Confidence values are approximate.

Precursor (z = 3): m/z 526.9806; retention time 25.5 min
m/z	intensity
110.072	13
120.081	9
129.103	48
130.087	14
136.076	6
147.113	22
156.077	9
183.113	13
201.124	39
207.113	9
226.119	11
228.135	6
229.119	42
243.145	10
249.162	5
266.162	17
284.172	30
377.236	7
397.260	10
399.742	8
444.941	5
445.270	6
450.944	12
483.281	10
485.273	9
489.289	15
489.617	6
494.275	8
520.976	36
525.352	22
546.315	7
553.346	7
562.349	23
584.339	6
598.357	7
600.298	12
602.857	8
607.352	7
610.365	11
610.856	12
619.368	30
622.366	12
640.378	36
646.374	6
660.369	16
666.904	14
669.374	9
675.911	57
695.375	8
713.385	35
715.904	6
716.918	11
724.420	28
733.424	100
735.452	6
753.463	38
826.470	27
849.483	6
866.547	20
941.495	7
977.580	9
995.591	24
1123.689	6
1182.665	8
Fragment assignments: 110.072 immonium H, 129.103 y1-H2O, 130.087 y1-NH3, 147.113 y1, 201.124 a2, 228.135 LN internal, 229.119 b2, 243.145 NK internal, 266.162 y2-H2O, 284.172 y2, 377.236 y6++, 397.260 y3, 450.944 y11+++, 485.273 LNKE internal, 489.289 y8-H2O++, 494.275 DKIH internal, 520.976 p-H2O+++, 525.352 y4, 553.346 y9-H2O++, 562.349 y9++, 584.339 b5, 610.365 y10-H2O++, 610.856 y10-NH3++, 619.368 y10++, 622.366 y5-H2O, 640.378 y5, 666.904 y11-H2O++, 675.911 y11++, 695.375 b6-H2O, 713.385 b6, 716.918 b12++, 724.420 y12-H2O++, 733.424 y12++, 735.452 y6-H2O, 753.463 y6, 826.470 b7, 866.547 y7, 977.580 y8-H2O, 995.591 y8, 1123.689 y9, 1182.665 b10
Potential peptides:
1) LDLNKEILDKIHK: firm, 99%
Molecular formula: C71H123N19O21
Matched intensity: 82%
Bond coverage: 12 of 12
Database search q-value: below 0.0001
Protein's organism: Methanococcus maripaludis
Order not shown by the fragments: none

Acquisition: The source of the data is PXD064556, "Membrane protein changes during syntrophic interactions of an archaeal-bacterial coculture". Species in the dataset: Nitratidesulfovibrio vulgaris str. Hildenborough and Methanococcus maripaludis S2. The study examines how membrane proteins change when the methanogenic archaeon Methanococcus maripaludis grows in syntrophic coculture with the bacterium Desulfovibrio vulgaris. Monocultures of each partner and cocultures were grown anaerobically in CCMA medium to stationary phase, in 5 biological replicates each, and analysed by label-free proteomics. Recorded for this sample: treatment: monoculture; material: whole cells; medium: CCMA medium, anaerobic, 37 °C; time: stationary phase. Digestion enzyme: trypsin. Recorded with HCD fragmentation (instrument: Orbitrap Exploris 480).